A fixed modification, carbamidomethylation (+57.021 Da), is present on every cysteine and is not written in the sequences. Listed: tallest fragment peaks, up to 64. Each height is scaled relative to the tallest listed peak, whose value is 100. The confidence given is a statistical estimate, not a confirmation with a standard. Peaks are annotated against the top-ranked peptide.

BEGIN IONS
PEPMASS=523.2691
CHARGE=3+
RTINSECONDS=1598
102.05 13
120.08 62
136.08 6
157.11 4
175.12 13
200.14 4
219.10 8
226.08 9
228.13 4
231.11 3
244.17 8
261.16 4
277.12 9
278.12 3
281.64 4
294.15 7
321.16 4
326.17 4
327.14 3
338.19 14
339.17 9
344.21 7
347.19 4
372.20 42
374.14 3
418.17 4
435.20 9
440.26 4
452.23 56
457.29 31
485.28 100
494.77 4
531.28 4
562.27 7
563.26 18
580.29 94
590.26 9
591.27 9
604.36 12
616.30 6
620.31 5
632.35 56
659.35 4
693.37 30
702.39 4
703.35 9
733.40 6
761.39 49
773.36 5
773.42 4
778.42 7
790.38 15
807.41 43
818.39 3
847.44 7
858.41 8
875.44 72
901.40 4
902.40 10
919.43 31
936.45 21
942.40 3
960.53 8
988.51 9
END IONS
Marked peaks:
- 175.12: y1 +R
- 338.19: y2 +Y
- 452.23: y3 +N
- 580.29: y4 +Q
- 693.37: y5 +L
- 347.19: y5²⁺
- 807.41: y6 +N
- 936.45: y7 +E
- 372.20: b3 +RSQ
- 485.28: b4 +L
- 632.35: b5 +F
- 761.39: b6 +E
- 875.44: b7 +N
- 494.77: b8²⁺ +L
- 157.11: y1-H2O
- 321.16: y2-NH3
- 435.20: y3-NH3
- 562.27: y4-H2O
- 563.26: y4-NH3
- 790.38: y6-NH3
- 919.43: y7-NH3
- 858.41: b7-NH3
- 344.21: a3
- 457.29: a4
- 604.36: a5
- 733.40: a6
- 847.44: a7
- 200.14: internal NL-CO
- 228.13: internal NL
- 261.16: internal LF
- 277.12: internal FE
- 278.12: internal NY
- 102.05: immonium E
- 120.08: immonium F
- 136.08: immonium Y
Putative IDs:
1) RSQLFENLQNYR | 0.99
PTMs: none
Elemental formula: C68H106N22O21
Backbone bonds with an ion: 9 of 11
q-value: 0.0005

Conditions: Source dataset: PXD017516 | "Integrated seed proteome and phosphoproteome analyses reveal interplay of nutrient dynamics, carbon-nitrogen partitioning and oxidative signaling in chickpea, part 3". The sample was sourced from Cicer arietinum. Sample details: material: seed; extract: TiO2 phosphopeptide enrichment. Digestion enzyme: trypsin. The instrument in this experiment was TripleTOF 6600.